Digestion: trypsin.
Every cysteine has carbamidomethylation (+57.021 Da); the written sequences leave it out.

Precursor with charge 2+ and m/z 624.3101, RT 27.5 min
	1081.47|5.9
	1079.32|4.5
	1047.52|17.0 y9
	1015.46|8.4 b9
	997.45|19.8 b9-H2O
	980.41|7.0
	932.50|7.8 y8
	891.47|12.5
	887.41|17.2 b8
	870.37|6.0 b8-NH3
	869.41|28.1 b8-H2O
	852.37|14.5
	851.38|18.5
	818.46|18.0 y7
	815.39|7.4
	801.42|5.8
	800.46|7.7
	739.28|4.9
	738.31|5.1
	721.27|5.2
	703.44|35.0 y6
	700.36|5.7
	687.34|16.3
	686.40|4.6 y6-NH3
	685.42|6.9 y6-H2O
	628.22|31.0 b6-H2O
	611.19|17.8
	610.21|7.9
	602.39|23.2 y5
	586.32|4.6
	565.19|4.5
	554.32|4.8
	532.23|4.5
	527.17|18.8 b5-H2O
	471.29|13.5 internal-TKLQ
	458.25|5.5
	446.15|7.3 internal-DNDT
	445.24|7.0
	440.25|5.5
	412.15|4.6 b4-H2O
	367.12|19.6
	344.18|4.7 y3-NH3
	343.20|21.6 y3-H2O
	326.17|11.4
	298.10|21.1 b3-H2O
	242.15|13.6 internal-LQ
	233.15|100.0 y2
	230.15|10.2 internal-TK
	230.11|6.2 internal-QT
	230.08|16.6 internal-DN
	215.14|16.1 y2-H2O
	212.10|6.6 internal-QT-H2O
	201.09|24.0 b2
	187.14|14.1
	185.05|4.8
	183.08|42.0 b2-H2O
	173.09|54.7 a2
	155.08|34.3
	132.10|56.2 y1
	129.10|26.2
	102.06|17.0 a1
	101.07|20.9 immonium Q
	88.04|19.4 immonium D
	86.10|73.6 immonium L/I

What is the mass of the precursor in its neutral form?
Take the m/z, subtract 1.00728, multiply what remains by 2, and you get 1246.606 Da.

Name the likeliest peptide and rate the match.
- EADNDTKLQTL, almost certain

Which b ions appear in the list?
b2, b8 and b9.

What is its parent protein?
Serine/threonine-protein phosphatase (SMACR_02648, A0A8S9A841), residues 541 to 551.

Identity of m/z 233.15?
Ion: y2. m/z: 233.15. Corresponds to the last 2 residues (TL), charge 1+.

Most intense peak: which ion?
The peak at m/z 233.15 is assigned to y2, which represents the last 2 residues (TL), charge 1+.